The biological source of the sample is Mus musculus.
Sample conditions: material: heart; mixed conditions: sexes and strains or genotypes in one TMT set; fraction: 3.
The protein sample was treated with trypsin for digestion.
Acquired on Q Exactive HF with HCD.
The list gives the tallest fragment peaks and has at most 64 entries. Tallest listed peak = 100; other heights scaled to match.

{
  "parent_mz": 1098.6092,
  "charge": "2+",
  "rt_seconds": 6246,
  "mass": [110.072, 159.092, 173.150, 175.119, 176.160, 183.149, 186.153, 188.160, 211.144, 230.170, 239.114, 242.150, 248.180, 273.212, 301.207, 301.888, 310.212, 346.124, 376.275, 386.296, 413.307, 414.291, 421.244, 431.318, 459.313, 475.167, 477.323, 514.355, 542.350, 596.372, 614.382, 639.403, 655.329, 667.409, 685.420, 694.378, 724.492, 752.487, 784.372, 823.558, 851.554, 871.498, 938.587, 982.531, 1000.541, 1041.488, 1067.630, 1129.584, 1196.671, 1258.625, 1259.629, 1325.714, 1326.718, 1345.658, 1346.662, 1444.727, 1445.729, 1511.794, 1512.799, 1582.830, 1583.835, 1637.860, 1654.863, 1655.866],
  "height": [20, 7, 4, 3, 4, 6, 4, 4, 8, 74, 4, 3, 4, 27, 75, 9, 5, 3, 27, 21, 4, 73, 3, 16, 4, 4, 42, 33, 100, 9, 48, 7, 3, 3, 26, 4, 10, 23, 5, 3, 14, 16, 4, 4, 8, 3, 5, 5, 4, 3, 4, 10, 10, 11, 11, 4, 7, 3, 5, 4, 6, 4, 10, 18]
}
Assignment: (tmt)-ALQPIVSEEEWAHTK(tmt) (almost certain)
Mods: a TMT 6/10/11-plex tag on the N-terminus and a TMT 6/10/11-plex tag on K15 | Chemical formula: C94[13C]8H160N22[15N]2O29 | Calculated monoisotopic mass: 2195.1992 Da | Matched intensity: 92% | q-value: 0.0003 | Protein's organism: Mus musculus | Observed mass: 2195.204 Da
Peak labels:
110.07,immonium H
159.09,immonium W
183.15,int. PI-28
211.14,int. PI
230.17,tag ion
239.11,int. HT
242.15,int. LQ
273.21,a1
301.21,b1
310.21,int. PIV
346.12,int. SEE
376.28,y1
386.30,a2
414.29,b2
459.31,y2-18
475.17,int. SEEE
477.32,y2
514.36,a3
542.35,b3
596.37,y3-18
614.38,y3
639.40,b4
655.33,int. PIVSEE
667.41,y4-18
685.42,y4
724.49,a5
752.49,b5
823.56,a6
851.55,b6
871.50,y5
938.59,b7
982.53,y6-18
1000.54,y6
1067.63,b8
1129.58,y7
1196.67,b9
1258.63,y8
1259.63,y8 M+1
1325.71,b10
1326.72,b10 M+1
1345.66,y9
1346.66,y9 M+1
1444.73,y10
1445.73,y10 M+1
1511.79,b11
1512.80,b11 M+1
1582.83,b12
1583.84,b12 M+1
1654.86,y12
1655.87,y12 M+1